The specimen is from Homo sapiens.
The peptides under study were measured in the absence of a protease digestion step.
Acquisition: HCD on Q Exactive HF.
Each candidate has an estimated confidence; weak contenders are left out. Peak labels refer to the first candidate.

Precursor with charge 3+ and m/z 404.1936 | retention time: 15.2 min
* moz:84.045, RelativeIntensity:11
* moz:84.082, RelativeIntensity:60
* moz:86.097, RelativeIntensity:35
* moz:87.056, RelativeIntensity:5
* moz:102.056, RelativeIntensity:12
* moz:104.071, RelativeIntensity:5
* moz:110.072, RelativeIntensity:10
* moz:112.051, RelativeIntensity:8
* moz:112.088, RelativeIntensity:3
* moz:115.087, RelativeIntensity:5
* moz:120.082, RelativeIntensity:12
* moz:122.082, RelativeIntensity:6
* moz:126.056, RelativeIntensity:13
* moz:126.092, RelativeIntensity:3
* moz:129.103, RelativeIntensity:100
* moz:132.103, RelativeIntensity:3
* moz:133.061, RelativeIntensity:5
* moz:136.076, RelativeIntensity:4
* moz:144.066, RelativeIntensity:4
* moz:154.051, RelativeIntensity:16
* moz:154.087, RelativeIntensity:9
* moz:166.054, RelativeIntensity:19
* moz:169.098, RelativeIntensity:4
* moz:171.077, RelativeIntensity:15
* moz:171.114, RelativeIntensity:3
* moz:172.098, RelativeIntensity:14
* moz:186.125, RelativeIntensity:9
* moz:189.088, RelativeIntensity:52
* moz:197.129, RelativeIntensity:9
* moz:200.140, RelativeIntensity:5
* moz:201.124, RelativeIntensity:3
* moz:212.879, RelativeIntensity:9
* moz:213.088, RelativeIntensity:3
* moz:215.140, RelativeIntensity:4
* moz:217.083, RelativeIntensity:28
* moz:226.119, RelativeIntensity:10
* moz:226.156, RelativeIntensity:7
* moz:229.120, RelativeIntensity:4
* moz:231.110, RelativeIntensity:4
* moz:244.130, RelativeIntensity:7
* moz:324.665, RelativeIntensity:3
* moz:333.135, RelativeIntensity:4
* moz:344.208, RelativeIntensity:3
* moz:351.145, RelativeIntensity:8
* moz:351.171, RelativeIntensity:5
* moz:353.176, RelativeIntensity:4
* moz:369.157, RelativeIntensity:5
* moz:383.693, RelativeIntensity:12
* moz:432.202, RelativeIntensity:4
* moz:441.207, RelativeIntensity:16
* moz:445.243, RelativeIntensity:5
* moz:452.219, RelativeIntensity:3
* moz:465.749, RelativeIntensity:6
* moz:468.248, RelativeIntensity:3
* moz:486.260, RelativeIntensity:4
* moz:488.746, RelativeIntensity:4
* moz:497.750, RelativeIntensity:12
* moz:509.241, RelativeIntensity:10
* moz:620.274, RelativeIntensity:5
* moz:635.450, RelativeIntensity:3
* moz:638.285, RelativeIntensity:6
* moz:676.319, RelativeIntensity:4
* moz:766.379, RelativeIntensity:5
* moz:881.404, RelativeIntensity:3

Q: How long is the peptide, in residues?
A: 11 residues in total.

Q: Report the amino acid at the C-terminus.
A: Residue: methionine (M).

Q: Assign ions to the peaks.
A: 166.054: y_1+ | 351.171: y_3+ | 452.219: y_4+ | 509.241: y_5+ | 638.285: y_6+ | 766.379: y_7+ | 383.693: y_7++ | 881.404: y_8+ | 441.207: y_8++ | 497.750: y_9++ | 217.083: b_2+ | 445.243: y_5-CH4SO+ | 620.274: y_6-H2O+ | 432.202: y_8-H2O++ | 465.749: y_9-CH4SO++ | 488.746: y_9-H2O++ | 189.088: a_2+ | 486.260: internal EIDK | 84.045: imm. E-H2O | 84.082: imm. K-NH3 | 86.097: imm. L/I | 102.056: imm. E

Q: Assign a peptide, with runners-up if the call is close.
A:
#1 SEIDKEGTGKM[+15.9949], probability 0.99

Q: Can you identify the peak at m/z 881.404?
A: Peak m/z 881.404 -> y_8+: the last 8 residues (DKEGTGKM), charge 1+.

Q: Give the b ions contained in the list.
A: b2.